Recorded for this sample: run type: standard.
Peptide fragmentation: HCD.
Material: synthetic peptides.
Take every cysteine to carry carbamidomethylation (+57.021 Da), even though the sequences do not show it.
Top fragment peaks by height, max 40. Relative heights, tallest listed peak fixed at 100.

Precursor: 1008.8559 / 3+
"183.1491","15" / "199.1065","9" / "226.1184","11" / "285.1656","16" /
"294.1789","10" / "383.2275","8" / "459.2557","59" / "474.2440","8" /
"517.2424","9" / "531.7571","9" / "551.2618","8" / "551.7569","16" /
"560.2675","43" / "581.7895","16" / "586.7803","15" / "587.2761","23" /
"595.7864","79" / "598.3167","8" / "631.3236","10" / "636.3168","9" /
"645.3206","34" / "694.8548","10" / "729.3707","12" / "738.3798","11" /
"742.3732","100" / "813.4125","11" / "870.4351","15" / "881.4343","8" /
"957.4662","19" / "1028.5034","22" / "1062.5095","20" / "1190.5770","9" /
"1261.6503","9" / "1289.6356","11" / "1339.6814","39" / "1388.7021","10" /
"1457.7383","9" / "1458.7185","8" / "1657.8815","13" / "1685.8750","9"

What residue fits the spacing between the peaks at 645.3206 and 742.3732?
Subtraction gives 97.0526, which matches the residue mass of proline (P) (97.0528).

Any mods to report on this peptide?
No.

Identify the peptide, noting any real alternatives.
{"QRPHTQAQDGAVVSPIPTLASGAPGEPQSK": 0.99}

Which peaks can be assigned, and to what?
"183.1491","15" [?] / "199.1065","9" [internal PT] / "226.1184","11" [internal PQ] / "285.1656","16" [b2] /
"294.1789","10" [?] / "383.2275","8" [internal VVSP] / "459.2557","59" [y4] / "474.2440","8" [b8^2] /
"517.2424","9" [?] / "531.7571","9" [b9^2] / "551.2618","8" [b10-H2O^2] / "551.7569","16" [b10-NH3^2] /
"560.2675","43" [b10^2] / "581.7895","16" [?] / "586.7803","15" [b11-H2O^2] / "587.2761","23" [b11-NH3^2] /
"595.7864","79" [b11^2] / "598.3167","8" [?] / "631.3236","10" [?] / "636.3168","9" [b12-H2O^2] /
"645.3206","34" [y6] / "694.8548","10" [b13^2] / "729.3707","12" [b14-H2O^2] / "738.3798","11" [?] /
"742.3732","100" [y7] / "813.4125","11" [y8] / "870.4351","15" [y9] / "881.4343","8" [?] /
"957.4662","19" [y10] / "1028.5034","22" [y11] / "1062.5095","20" [b9] / "1190.5770","9" [b11] /
"1261.6503","9" [?] / "1289.6356","11" [b12] / "1339.6814","39" [y14] / "1388.7021","10" [b13] /
"1457.7383","9" [b14-H2O] / "1458.7185","8" [b14-NH3] / "1657.8815","13" [a16] / "1685.8750","9" [b16]

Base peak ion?
The signal at m/z 742.3732 corresponds to y7, namely the last 7 residues (PGEPQSK), charge 1+.